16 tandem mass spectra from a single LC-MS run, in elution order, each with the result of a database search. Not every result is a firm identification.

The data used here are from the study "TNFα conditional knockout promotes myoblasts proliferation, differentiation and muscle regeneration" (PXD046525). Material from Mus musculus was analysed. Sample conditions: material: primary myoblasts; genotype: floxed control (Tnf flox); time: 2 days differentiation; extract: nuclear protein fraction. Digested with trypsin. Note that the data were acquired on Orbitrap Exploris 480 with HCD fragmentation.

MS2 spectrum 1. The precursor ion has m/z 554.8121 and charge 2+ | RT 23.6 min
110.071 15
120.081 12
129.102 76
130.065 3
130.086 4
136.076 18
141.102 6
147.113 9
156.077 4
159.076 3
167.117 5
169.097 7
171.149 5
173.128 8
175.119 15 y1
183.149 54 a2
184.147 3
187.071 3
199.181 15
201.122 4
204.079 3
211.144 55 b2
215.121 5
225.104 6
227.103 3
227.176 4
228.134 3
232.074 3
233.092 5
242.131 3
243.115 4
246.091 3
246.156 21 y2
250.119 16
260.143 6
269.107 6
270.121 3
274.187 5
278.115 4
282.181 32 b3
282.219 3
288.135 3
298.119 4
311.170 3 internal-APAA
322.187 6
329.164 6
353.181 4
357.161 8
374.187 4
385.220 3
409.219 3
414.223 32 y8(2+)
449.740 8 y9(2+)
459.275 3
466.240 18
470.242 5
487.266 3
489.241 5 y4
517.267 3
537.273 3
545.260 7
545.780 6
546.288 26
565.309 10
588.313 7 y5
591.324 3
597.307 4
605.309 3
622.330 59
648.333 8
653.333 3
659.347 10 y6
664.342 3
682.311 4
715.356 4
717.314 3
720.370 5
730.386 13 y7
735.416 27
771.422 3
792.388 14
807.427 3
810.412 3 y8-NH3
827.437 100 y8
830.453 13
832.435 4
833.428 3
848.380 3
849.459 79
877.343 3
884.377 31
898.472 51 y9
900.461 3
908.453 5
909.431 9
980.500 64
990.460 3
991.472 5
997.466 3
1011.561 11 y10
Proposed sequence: PLAPAAVQDAR, firm, 99%
Modified residues: none
Explained intensity: 35%
Cleavages seen: 9 of 10
From protein: Acetylcholine receptor subunit gamma (Chrng, P04760)

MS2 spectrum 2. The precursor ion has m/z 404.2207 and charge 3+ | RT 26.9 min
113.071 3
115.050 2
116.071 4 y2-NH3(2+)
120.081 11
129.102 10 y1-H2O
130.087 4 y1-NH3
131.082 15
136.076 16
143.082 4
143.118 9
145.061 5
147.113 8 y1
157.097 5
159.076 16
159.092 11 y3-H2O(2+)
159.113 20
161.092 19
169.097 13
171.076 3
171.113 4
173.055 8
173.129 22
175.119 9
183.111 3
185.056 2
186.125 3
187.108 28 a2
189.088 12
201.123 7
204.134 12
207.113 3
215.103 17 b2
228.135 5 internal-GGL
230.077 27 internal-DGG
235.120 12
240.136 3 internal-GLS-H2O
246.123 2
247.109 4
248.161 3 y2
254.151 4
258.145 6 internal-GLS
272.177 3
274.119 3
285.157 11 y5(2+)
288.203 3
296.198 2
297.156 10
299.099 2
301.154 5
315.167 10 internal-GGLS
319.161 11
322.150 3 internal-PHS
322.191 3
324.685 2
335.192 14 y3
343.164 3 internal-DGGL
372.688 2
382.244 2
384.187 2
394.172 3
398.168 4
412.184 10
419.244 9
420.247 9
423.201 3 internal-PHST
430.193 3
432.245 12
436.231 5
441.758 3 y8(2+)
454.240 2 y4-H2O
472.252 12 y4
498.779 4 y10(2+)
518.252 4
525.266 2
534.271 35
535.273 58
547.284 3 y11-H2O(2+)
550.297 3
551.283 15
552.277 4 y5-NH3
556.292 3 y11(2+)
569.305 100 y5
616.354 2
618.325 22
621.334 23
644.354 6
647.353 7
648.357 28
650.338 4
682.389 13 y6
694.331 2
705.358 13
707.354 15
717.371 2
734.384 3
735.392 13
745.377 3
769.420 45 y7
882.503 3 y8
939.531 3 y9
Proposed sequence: VDGGLSIPHSTK, firm, 99%
Modified residues: none
Explained intensity: 37%
Cleavages seen: 11 of 11
From protein: Large ribosomal subunit protein uL18 (Rpl5, P47962)

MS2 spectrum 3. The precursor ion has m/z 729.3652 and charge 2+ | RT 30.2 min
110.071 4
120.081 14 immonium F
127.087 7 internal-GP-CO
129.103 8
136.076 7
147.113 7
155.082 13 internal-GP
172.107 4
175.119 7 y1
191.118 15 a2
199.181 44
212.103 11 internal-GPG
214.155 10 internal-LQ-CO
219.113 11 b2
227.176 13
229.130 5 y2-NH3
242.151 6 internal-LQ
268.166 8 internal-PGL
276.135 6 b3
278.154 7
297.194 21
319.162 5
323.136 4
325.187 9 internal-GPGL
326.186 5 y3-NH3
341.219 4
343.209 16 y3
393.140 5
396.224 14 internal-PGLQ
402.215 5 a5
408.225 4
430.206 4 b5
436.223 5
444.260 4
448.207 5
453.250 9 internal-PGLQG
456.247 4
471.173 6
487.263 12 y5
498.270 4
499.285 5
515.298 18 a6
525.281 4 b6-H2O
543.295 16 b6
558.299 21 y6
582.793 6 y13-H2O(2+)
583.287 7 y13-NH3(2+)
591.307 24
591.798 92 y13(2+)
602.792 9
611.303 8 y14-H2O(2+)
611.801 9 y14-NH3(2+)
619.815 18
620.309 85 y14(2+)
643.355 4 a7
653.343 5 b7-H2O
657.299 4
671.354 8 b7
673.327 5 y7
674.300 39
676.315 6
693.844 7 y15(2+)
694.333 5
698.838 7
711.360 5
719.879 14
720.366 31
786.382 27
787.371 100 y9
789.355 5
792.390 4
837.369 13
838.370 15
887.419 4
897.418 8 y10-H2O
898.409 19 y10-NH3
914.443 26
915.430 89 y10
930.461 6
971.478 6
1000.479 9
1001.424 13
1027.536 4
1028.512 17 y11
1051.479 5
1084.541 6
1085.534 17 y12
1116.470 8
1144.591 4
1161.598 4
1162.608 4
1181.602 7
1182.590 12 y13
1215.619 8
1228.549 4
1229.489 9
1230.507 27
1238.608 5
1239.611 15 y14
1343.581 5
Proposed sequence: AFGPGLQGGN(deam)AGSPAR, firm, 99%
Modified residues: deamidation on N10
Explained intensity: 58%
Cleavages seen: 12 of 15
From protein: Filamin-A (Flna, Q8BTM8)

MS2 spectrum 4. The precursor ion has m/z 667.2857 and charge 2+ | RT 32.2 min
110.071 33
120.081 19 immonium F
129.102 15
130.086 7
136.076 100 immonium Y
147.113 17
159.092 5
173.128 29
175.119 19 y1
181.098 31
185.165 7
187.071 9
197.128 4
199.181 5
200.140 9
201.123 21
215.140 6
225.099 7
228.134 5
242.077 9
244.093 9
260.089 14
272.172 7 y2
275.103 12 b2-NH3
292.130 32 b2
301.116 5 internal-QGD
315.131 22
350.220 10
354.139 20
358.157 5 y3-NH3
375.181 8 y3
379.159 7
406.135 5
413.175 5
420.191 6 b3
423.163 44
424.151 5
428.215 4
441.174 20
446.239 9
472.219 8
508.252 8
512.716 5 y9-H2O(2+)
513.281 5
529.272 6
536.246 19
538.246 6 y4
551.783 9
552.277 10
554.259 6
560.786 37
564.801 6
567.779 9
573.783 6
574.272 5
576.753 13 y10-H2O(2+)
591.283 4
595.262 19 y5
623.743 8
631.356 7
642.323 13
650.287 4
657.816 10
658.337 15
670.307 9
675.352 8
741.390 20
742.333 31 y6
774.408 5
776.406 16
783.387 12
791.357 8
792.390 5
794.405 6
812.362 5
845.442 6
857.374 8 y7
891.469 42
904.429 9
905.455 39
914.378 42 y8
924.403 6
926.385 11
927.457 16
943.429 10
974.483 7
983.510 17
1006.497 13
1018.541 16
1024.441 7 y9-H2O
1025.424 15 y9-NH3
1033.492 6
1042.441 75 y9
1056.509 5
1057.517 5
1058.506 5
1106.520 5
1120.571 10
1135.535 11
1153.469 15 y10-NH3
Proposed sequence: YQQGDFGYCPR, firm, 99%
Modified residues: none
Explained intensity: 33%
Cleavages seen: 9 of 10

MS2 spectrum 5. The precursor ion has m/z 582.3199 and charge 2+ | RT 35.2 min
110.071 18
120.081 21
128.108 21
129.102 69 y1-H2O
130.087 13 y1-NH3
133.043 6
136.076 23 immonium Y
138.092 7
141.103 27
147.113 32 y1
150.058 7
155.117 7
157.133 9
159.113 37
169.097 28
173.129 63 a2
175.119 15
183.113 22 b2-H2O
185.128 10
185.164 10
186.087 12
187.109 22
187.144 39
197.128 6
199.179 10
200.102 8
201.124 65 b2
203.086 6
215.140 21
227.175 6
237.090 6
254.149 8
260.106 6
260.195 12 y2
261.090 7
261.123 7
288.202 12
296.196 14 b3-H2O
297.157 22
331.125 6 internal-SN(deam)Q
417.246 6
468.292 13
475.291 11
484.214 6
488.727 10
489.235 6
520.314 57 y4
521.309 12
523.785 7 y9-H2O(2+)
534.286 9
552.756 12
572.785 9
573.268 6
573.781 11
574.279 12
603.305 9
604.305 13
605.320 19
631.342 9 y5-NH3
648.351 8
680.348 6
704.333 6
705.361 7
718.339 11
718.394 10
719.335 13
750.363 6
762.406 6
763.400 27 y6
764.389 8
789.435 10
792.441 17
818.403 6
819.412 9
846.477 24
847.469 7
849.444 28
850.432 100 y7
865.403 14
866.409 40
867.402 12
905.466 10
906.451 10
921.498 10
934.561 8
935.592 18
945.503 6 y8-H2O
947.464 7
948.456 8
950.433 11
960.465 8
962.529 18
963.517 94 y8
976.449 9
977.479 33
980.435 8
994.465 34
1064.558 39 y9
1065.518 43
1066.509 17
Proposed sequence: VTLSN(deam)QPYIK, good, 95%
Modified residues: deamidation on N5
Explained intensity: 38%
Cleavages seen: 7 of 9
From protein: Thy-1 membrane glycoprotein (Thy1, P01831)

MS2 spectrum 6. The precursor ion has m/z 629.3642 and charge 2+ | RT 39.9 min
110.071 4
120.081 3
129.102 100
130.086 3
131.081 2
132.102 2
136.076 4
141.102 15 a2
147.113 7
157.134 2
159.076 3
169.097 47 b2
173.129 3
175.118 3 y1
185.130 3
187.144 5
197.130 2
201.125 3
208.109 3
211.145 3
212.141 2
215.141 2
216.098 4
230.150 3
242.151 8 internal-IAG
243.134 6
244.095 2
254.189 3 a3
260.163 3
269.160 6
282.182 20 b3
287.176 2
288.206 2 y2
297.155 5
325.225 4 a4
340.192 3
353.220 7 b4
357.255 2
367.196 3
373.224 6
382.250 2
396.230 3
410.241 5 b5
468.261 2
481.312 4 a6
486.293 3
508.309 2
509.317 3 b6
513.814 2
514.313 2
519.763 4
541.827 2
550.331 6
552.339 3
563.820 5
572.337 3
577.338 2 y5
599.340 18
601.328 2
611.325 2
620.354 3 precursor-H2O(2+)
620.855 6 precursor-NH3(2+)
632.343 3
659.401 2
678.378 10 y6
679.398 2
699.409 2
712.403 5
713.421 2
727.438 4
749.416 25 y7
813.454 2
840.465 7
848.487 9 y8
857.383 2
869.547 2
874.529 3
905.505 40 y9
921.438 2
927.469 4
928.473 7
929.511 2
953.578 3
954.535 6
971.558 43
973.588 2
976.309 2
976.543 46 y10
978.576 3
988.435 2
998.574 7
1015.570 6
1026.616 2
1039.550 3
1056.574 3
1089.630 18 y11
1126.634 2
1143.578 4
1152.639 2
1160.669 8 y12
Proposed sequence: PAIAGVATTTSLR, firm, 99%
Modified residues: none
Explained intensity: 41%
Cleavages seen: 10 of 12
From protein: Nascent polypeptide-associated complex subunit alpha, muscle-specific form (Naca, P70670)

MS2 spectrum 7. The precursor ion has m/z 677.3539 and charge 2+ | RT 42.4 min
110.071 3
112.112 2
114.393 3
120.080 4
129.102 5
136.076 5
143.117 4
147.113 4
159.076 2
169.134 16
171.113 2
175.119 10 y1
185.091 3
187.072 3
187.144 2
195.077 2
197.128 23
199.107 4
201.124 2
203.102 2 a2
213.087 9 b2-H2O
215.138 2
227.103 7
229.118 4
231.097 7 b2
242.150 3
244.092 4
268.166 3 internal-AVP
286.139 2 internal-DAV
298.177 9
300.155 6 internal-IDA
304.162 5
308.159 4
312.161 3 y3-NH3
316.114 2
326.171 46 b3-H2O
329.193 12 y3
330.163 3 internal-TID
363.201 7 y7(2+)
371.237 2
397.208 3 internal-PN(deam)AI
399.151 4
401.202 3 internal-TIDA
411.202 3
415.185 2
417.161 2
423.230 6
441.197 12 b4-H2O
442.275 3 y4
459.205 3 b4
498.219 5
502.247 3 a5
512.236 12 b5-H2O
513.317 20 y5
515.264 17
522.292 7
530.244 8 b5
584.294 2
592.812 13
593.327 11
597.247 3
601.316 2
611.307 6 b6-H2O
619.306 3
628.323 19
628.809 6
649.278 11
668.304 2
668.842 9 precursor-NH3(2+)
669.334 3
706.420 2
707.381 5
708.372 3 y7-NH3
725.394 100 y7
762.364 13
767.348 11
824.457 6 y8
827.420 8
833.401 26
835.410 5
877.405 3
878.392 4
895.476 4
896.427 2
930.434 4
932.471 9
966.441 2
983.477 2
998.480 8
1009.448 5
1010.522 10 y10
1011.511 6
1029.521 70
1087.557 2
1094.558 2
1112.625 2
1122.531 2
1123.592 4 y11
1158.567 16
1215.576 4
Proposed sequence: ETIDAVPN(deam)AIPGR, firm, 98%
Modified residues: deamidation on N8
Explained intensity: 40%
Cleavages seen: 9 of 12

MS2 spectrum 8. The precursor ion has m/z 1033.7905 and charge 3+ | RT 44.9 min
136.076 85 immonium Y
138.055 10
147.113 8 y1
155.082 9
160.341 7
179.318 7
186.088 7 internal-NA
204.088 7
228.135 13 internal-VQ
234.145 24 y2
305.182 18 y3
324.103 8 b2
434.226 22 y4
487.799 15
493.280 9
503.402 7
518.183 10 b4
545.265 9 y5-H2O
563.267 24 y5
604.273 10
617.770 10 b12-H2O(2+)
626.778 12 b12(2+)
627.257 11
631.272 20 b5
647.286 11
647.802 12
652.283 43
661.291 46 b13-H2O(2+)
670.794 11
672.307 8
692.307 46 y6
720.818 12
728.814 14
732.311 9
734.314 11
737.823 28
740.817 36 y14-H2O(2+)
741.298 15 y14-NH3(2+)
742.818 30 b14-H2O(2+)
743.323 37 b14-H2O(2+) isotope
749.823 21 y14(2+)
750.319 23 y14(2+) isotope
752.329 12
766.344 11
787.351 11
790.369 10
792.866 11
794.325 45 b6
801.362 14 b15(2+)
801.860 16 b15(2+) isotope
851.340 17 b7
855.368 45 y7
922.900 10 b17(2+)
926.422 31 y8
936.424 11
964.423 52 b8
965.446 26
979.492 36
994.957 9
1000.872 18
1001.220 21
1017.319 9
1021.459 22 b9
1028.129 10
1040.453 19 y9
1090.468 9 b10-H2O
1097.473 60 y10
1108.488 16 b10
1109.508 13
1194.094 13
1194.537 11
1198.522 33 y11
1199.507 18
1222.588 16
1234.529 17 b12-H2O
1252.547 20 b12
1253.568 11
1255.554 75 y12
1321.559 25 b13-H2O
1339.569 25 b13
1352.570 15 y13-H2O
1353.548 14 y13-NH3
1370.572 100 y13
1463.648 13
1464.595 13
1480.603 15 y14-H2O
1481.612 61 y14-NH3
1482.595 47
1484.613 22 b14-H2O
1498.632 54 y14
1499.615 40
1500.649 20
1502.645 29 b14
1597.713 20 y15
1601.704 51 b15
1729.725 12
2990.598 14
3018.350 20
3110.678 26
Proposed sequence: YC(cam)GHLYGLGSGSSYVQN(deam)GTGNAYEEEASK, good, 90%
Modified residues: carbamidomethylation on C2 and deamidation on N17
Explained intensity: 66%
Cleavages seen: 25 of 28
From protein: CCR4-NOT transcription complex subunit 7 (Cnot7, Q60809)

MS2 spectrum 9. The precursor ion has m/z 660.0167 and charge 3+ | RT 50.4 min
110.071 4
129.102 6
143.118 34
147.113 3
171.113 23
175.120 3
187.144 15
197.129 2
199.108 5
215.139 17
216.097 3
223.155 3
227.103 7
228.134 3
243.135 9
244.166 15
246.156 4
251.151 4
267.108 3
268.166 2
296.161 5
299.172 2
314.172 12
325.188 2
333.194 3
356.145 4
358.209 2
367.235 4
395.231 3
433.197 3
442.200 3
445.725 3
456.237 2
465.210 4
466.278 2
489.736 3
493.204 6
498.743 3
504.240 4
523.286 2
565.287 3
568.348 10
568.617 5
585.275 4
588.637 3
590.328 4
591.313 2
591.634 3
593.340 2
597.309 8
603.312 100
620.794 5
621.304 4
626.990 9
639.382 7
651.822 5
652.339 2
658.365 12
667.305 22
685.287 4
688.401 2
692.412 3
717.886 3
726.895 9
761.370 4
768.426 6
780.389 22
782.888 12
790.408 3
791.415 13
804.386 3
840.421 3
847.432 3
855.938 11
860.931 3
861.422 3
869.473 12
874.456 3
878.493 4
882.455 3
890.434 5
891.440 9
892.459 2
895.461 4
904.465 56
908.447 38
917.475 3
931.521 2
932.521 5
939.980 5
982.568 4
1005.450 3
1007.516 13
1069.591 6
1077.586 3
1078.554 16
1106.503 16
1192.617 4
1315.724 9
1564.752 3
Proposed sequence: unidentified

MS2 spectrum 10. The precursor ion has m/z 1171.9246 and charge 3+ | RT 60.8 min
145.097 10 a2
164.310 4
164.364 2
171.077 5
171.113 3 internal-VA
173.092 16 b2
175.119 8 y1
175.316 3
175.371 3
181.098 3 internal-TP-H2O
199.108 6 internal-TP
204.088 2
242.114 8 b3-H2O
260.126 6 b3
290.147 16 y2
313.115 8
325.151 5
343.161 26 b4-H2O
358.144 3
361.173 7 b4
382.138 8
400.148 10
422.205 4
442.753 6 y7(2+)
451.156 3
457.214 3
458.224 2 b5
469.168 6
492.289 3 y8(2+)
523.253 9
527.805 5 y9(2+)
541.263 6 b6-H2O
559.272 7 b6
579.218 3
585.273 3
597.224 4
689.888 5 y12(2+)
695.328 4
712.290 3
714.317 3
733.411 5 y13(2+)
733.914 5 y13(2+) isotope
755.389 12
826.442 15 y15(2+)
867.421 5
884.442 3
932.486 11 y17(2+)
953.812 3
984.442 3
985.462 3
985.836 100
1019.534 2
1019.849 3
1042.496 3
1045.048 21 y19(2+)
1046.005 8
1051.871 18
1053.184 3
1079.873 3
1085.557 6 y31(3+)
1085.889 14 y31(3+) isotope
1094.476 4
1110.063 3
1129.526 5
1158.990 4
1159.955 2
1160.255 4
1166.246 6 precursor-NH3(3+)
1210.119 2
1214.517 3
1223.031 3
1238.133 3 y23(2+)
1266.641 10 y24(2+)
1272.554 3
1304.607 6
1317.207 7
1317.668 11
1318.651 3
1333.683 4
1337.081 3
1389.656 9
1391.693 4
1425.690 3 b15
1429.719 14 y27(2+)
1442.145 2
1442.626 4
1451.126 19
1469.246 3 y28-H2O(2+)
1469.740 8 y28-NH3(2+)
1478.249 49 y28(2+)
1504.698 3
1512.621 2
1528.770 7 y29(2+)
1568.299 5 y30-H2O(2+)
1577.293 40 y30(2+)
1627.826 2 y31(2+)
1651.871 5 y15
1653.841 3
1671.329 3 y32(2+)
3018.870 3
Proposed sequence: TASTPTPPQTGGSLEPQPN(deam)GESPQVAVIIRPDDR, firm, 98%
Modified residues: deamidation on N19
Explained intensity: 49%
Cleavages seen: 18 of 33
From protein: Eukaryotic translation initiation factor 4 gamma 1 (Eif4g1, Q6NZJ6)

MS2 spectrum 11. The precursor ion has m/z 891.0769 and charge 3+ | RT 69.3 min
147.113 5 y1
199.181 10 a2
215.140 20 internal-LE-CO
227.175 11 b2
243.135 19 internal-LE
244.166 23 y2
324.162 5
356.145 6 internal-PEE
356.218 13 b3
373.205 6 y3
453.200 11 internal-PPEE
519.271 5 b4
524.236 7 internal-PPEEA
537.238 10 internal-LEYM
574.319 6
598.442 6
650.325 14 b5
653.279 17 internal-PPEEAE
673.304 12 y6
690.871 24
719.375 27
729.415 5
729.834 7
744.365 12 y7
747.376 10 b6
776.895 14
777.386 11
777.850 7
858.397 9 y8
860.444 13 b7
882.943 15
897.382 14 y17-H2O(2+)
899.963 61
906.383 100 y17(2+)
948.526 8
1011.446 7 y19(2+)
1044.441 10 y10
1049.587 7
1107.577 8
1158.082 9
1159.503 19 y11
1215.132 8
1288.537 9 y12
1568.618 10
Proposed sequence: LLEYMPLPPEEAEN(deam)GENAGNEEPK, good, 95%
Modified residues: deamidation on N14
Explained intensity: 62%
Cleavages seen: 15 of 23
From protein: Apoptosis inhibitor 5 (Api5, O35841)

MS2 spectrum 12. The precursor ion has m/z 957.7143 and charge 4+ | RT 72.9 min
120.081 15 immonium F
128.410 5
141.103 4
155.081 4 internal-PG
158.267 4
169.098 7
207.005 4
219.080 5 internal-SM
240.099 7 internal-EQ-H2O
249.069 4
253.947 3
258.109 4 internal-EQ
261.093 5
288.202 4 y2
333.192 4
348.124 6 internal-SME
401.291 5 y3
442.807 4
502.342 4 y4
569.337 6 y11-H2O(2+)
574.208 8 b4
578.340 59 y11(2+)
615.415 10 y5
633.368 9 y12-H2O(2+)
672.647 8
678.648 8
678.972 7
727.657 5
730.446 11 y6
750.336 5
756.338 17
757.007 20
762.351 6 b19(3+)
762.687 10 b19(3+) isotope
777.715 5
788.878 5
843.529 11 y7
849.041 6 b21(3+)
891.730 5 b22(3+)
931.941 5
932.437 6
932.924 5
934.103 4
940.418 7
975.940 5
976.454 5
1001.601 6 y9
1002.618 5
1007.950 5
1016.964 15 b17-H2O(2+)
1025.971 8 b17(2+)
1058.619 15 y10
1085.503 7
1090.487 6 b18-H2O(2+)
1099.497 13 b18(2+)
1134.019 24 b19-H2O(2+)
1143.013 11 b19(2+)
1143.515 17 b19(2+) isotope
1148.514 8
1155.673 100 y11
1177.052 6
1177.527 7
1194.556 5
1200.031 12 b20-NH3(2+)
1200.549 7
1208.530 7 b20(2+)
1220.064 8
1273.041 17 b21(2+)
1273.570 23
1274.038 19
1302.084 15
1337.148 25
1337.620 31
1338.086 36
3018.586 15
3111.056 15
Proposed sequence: FC(cam)HEPC(cam)RPLHQLATDSTFSMEQPGGTLDLTLIR, firm, 99%
Modified residues: carbamidomethylation on C2 and carbamidomethylation on C6
Explained intensity: 53%
Cleavages seen: 15 of 32
From protein: Transcription intermediary factor 1-beta (Trim28, Q62318)

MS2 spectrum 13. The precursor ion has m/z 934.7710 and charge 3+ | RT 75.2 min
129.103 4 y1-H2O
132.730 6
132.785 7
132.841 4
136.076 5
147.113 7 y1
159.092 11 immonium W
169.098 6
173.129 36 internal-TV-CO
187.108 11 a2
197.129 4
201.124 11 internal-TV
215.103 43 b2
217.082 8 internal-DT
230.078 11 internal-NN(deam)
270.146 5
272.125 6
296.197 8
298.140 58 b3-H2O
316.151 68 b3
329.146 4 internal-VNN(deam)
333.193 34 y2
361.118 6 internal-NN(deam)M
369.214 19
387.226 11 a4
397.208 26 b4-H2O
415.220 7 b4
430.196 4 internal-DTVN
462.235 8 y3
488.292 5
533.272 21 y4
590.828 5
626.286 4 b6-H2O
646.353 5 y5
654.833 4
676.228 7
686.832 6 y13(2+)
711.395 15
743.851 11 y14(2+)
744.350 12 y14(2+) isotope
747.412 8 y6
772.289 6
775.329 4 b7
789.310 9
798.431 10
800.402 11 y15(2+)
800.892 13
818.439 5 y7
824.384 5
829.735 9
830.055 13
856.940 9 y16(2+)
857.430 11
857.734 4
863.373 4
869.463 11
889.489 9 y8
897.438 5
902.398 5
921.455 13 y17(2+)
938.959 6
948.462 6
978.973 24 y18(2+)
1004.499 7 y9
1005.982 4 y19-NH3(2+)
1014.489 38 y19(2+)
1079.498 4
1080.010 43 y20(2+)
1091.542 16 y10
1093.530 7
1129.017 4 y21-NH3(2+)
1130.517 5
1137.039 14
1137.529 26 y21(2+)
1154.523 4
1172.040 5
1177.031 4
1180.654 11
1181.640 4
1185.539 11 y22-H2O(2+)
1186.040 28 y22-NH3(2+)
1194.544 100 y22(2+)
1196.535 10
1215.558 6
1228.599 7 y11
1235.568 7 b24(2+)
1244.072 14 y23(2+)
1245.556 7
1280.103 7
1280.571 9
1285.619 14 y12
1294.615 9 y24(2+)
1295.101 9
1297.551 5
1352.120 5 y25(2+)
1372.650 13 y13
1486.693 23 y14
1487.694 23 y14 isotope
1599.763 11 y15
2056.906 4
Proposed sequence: VDTVNN(deam)MADELINSGHSDAATIAEWK, fair, 65% / VDTVN(deam)NMADELINSGHSDAATIAEWK, speculative, 35%
Same sequence; the site is what is uncertain.
From protein: Spectrin beta chain, non-erythrocytic 1 (Sptbn1, Q62261)

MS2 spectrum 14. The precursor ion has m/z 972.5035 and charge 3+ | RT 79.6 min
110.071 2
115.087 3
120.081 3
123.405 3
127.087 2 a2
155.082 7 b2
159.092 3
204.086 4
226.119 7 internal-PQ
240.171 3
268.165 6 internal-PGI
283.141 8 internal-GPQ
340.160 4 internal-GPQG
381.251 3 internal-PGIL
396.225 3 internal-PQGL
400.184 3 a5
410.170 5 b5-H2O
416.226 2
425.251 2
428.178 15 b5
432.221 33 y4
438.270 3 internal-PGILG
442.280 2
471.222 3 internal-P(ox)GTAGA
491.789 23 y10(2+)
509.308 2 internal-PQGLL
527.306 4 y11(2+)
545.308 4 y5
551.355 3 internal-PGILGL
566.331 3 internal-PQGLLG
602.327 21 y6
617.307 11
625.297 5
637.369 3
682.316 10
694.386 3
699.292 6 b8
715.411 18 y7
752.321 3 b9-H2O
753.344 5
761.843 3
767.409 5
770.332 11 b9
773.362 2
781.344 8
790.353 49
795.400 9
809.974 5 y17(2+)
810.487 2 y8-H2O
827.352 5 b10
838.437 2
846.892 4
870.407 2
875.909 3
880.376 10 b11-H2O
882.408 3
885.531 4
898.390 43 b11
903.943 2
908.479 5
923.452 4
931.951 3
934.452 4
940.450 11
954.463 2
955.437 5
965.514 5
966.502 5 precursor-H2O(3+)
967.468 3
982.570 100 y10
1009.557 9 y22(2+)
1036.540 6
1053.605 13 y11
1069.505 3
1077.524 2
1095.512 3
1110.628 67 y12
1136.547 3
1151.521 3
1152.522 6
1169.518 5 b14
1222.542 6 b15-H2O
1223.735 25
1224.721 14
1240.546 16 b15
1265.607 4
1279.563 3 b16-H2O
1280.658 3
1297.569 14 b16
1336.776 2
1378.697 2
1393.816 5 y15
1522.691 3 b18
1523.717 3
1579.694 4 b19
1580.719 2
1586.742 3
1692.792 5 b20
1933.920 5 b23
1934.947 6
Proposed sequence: GPSGEP(ox)GTAGAP(ox)GTAGPQGLLGAPGILGLP(ox)GSR, fair, 65% / PGSGEP(ox)GTAGAP(ox)GTAGPQGLLGAPGILGLP(ox)GSR, speculative, 5%
The order of two neighbouring residues is in doubt.

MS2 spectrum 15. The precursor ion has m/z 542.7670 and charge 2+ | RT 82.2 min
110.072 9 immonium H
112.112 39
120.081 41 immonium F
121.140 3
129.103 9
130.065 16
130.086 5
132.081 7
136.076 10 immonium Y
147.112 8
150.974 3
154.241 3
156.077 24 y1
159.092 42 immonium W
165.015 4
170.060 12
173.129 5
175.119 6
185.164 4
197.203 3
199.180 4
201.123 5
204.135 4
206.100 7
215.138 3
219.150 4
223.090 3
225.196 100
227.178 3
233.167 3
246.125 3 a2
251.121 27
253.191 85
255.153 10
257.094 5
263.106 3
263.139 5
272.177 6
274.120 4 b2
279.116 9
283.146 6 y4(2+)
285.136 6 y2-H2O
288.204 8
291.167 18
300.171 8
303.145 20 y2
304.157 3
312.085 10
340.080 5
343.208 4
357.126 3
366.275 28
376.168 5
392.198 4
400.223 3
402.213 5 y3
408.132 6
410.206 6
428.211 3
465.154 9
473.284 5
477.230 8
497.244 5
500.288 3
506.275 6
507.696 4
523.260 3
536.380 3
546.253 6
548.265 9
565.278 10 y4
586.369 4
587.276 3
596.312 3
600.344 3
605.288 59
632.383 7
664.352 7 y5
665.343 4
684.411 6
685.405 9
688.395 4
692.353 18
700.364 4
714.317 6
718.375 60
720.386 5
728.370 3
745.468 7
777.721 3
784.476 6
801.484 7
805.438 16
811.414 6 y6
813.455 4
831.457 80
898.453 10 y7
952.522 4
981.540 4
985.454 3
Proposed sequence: WSFVYVFH, good, 95%
Modified residues: none
Explained intensity: 18%
Cleavages seen: 7 of 7
From protein: Transmembrane glycoprotein NMB (Gpnmb, Q99P91)

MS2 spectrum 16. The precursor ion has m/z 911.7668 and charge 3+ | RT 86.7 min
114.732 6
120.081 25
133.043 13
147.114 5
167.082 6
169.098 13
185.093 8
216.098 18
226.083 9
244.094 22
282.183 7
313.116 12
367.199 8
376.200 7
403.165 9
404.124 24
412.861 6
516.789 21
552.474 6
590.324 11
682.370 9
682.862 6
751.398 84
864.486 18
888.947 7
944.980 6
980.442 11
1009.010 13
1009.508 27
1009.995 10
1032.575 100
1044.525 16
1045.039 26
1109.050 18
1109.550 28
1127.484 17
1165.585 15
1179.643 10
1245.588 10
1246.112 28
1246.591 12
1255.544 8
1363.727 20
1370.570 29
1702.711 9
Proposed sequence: none found